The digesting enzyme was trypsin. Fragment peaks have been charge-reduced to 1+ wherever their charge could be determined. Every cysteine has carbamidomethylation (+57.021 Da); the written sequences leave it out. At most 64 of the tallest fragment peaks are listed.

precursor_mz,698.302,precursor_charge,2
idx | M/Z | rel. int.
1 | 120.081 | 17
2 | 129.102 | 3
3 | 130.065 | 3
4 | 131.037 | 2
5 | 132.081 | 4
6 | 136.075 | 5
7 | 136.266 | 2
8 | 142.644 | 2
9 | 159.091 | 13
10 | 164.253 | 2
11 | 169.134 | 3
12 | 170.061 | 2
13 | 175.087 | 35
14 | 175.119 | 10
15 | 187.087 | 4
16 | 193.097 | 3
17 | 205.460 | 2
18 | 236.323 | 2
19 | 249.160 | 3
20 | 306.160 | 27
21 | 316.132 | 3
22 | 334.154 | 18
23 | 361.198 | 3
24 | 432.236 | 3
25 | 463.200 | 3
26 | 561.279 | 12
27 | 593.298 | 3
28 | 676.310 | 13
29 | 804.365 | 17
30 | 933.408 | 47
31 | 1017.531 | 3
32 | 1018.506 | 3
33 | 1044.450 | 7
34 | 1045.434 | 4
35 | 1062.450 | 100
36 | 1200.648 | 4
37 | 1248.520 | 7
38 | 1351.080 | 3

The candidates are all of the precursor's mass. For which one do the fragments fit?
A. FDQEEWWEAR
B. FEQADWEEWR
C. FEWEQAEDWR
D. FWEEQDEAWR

Candidate D: FWEEQDEAWR. Tally of matched b and y ions: 3 for A, 3 for B, 7 for C and 11 for D.

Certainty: 99%
Annotated peaks: y8 = 1062.45 | y7 = 933.41 | a2 = 306.16 | b2 = 334.15 | imm(F) = 120.08 | y6 = 804.37 | imm(W) = 159.09 | y5 = 676.31 | y4 = 561.28 | y1 = 175.12 | y8-18 = 1044.45 | y9 = 1248.52 | y8-17 = 1045.43 | b3 = 463.20 | y3 = 432.24 | y2 = 361.20 | int(WE) = 316.13